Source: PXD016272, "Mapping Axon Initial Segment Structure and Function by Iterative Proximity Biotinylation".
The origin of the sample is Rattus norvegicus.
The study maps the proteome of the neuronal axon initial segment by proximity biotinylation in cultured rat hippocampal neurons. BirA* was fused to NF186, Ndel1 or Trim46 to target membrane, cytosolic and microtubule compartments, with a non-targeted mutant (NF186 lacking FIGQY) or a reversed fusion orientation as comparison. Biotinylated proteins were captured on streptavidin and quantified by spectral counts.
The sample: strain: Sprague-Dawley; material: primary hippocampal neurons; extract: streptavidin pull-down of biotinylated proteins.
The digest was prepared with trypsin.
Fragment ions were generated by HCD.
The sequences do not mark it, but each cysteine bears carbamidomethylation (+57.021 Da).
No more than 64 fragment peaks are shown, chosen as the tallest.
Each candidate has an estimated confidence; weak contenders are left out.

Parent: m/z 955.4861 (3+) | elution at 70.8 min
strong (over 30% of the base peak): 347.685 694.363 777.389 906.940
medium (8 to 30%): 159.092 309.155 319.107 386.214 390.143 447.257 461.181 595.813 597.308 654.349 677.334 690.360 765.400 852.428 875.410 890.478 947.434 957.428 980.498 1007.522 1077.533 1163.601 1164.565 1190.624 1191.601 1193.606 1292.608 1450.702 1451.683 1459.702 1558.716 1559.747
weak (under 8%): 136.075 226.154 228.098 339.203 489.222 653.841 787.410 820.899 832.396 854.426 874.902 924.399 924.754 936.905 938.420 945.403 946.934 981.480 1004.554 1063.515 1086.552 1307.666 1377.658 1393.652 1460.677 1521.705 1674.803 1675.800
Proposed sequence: ANGNPKPTVQWLVN[Ammonia-loss]GDPLQSAPPNPNR 40%; something else 60%
Precursor neutral mass: 2863.436 Da
Identified fragments:
y(6) 694.363
y(6)++ 347.685
y(5) 597.308
y(8) 852.428
y(3) 386.214
b(10) 1007.522
y(9) 980.498
W immonium 159.092
y(7) 765.400
y(11) 1190.624
b(11) 1193.606
y(14) 1459.702
y(11)++ 595.813
b(21)-NH3++ 1077.533
y(6)-NH3 677.334
int. PPN 309.155
b(16) isotope 1675.800
b(12)++ 653.841
int. PLQ 339.203
b(16) 1674.803
int. PK 226.154